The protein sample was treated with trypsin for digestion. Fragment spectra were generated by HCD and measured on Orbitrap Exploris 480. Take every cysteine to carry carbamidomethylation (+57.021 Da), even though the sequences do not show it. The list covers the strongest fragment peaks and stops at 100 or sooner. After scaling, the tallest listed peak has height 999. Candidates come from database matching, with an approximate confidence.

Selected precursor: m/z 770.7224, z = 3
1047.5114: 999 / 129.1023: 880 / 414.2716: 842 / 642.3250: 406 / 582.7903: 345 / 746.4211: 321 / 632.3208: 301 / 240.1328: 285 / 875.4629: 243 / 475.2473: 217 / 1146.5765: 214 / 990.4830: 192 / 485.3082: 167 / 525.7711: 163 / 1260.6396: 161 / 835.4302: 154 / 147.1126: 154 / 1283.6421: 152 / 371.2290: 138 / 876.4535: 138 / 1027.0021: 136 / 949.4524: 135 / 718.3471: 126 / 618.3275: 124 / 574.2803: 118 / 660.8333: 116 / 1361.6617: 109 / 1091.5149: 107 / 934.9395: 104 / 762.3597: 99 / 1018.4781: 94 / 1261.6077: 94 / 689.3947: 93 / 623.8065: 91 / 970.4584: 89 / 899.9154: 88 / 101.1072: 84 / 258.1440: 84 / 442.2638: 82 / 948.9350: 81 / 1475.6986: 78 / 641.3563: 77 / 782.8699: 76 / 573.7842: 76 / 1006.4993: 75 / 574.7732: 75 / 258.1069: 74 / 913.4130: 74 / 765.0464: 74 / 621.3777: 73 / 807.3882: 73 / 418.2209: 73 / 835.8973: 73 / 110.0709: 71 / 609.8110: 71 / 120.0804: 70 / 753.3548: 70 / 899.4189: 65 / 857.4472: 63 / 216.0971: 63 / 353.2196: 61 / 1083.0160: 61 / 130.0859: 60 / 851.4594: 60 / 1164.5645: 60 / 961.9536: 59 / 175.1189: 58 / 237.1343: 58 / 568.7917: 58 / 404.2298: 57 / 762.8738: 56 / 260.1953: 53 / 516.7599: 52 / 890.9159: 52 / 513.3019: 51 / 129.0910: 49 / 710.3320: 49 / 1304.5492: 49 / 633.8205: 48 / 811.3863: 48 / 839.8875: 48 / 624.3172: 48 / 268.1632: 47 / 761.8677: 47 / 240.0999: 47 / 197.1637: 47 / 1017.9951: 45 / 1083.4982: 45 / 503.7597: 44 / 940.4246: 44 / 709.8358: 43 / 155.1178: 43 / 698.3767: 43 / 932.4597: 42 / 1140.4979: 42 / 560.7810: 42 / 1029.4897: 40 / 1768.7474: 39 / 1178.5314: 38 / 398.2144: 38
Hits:
  KELAAQGHNTNVGDEGGFAPGLK [near certain]
Modified residues: none | Monoisotopic mass: 2309.1400 Da | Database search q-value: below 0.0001 | Observed mass: 2309.145 Da | Order taken from the database: P20-G21
Annotation: y1 at 147.1126, y2 at 260.1953, y4 at 414.2716, y5 at 485.3082, y7 at 689.3947, y8 at 746.4211, y9 at 875.4629, y10 at 990.4830, y11 at 1047.5114, y12 at 1146.5765, y12 2+ at 573.7842, y13 at 1260.6396, y14 at 1361.6617, y15 at 1475.6986, y18 2+ at 899.4189, y19 2+ at 934.9395, y20 2+ at 970.4584, y21 2+ at 1027.0021, y22 2+ at 1091.5149, b2 at 258.1440, b3 at 371.2290, b4 at 442.2638, b5 at 513.3019, b6 at 641.3563, b7 at 698.3767, b8 at 835.4302, b8 2+ at 418.2209, b9 2+ at 475.2473, b10 2+ at 525.7711, b11 at 1164.5645, b11 2+ at 582.7903, b12 2+ at 632.3208, b13 2+ at 660.8333, b14 2+ at 718.3471, b15 2+ at 782.8699, b16 2+ at 811.3863, b17 2+ at 839.8875, b18 2+ at 913.4130, b19 2+ at 948.9350, y1-H2O at 129.1023, y1-NH3 at 130.0859, y9-H2O at 857.4472, y11-H2O at 1029.4897, y18-NH3 2+ at 890.9159, y20-NH3 2+ at 961.9536, y21-H2O 2+ at 1017.9951, y21-NH3 2+ at 1018.4781, y22-NH3 2+ at 1083.0160, b2-H2O at 240.1328, b3-H2O at 353.2196, b9-NH3 at 932.4597, b10-H2O 2+ at 516.7599, b11-NH3 2+ at 574.2803, b12-NH3 2+ at 623.8065, b14-NH3 2+ at 709.8358, b19-NH3 2+ at 940.4246, a1 at 101.1072, parent-NH3 3+ at 765.0464, internal NT at 216.0971, internal PGL at 268.1632, H immonium at 110.0709, F immonium at 120.0804, b14-NH3 2+ M+1 at 710.3320, y18 2+ M+1 at 899.9154